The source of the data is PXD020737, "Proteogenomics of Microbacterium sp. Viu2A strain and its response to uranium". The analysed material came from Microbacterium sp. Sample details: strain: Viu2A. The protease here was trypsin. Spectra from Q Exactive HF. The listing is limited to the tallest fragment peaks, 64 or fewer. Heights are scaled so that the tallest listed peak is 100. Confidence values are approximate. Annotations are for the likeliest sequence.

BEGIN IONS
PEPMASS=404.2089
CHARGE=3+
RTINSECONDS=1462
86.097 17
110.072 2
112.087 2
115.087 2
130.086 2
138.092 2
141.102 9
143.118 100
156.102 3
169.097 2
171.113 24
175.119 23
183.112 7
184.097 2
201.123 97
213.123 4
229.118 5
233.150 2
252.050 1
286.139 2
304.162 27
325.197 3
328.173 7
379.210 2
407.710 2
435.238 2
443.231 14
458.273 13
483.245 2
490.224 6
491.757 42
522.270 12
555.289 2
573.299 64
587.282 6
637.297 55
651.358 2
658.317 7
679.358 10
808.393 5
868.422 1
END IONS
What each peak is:
mz,ion
201.123,a2
491.757,y9²⁺
304.162,y2
175.119,y1
86.097,immonium L/I
443.231,y8²⁺
141.102,int. PA-CO
658.317,y6
328.173,y9³⁺
587.282,y5
490.224,y4
229.118,b2
325.197,int. PAR
169.097,int. PA
407.710,y7²⁺
112.087,immonium R-NH3
483.245,y9-NH3²⁺
868.422,y8-NH3
Putative peptide: DLPARAPGEER
How sure: fairly confident, 90%
Close rivals: none
Calculated mass: 1209.6102 Da | Mass error: -4.4 ppm | Share of listed intensity explained: 46% | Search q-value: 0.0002 | Measured neutral mass: 1209.605 Da | Stretches of unproven order: D1-L2, G8-E9